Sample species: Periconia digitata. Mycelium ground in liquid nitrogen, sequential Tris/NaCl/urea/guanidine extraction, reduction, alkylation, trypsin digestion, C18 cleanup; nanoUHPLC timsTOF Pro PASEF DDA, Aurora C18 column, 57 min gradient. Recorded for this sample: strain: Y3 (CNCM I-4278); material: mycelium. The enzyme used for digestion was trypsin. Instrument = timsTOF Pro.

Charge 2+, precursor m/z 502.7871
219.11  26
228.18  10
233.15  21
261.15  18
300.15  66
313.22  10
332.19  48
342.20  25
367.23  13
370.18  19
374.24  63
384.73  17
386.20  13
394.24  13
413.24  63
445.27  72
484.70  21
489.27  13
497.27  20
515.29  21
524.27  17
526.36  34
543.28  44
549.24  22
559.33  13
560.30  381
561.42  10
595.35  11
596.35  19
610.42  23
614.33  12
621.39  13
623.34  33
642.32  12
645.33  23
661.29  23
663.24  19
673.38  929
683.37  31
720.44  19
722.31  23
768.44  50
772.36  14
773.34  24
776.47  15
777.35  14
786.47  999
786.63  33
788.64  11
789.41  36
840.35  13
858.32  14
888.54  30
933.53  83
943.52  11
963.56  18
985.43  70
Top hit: AFLLDALNK - 99%
Modified residues: none; Elemental formula: C47H77N11O13; Calculated mass: 1003.5702 Da; Precursor mass error: -10.5 ppm; Source protein: INO80 complex subunit F domain-containing protein (PDIGIT_LOCUS7579, A0A9W4XK36); Protein positions: 68-76; Organism: Periconia digitata; Stretches of unproven order: L4-D5, N8-K9
Annotation: y7 = 786.47, y6 = 673.38, b5 = 560.30, y8 = 933.53, y4 = 445.27, int. LDA = 300.15, int. LLDA = 413.24, y3 = 374.24, b3 = 332.19, y5-NH3 = 543.28, b2 = 219.11, y2 = 261.15, y7-H2O++ = 384.73, int. FLLD = 489.27